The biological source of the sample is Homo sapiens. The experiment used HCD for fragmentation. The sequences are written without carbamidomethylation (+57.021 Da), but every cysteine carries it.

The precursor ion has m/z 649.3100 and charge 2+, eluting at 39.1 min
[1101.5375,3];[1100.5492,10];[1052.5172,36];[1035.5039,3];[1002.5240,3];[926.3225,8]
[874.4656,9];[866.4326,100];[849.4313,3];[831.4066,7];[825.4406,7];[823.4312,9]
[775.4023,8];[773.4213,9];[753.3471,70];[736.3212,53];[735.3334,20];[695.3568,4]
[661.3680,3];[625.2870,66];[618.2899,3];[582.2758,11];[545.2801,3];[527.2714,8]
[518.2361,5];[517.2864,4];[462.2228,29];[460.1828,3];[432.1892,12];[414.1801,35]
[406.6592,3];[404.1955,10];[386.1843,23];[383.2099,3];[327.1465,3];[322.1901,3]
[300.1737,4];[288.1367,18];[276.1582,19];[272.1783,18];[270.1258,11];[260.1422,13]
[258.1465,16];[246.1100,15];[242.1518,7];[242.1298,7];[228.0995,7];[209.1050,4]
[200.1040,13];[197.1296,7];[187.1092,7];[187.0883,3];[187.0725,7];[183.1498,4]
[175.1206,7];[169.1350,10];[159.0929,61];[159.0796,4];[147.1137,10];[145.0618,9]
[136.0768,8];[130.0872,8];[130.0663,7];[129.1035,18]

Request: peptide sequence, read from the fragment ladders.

A precursor at m/z 649.3100 with charge 2+ means a neutral mass of 1296.605 Da.

y series, read from the C-terminus, beginning at water plus a proton (19.018):
y1 147.1137: +128.0959 = K
y2 276.1582: +129.0445 = E
y? 462.2228: +186.0646 = a gap that fits W, or A + D, or E + G (order open)
y? 625.2870: +163.0642 = Y
y? 753.3471: +128.0601 = Q
y? 866.4326: +113.0855 = L/I
y? 1052.5172: +186.0846 = W
Remaining mass between the last y ion and MH+: 245.10 = a gap that fits M + N (order open)

Take a proton (1.007) as the start and read the b series from the N-terminus:
b2 145.0618: +144.0545 = a gap that fits G + S (order open)
b3 246.1100: +101.0482 = T
b4 432.1892: +186.0792 = W
b5 545.2801: +113.0909 = L/I

That gives [144.0545]TWLQY[186.0646]EK; these steps do not settle the rest. I and L are not distinguished.

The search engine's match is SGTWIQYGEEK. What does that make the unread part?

- SG: calculated 144.053, observed 144.0545
- GE: calculated 186.064, observed 186.0646
Total: 1296.599 Da calculated, 1296.605 Da from the precursor.

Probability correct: 99%
Identified fragments:
147.11	y1
276.16	y2
462.22	y4
625.29	y5
753.35	y6
866.43	y7
1052.52	y8
145.06	b2
246.11	b3
432.19	b4
545.28	b5
129.10	y1-H2O
130.09	y1-NH3
258.15	y2-H2O
735.33	y6-H2O
736.32	y6-NH3
228.10	b3-H2O
414.18	b4-H2O
404.20	a4
187.07	int. GE
242.15	int. IQ
260.14	int. TW-CO
270.13	int. TW-H2O
272.18	int. WI-CO
288.14	int. TW
300.17	int. WI
136.08	imm. Y
159.09	imm. W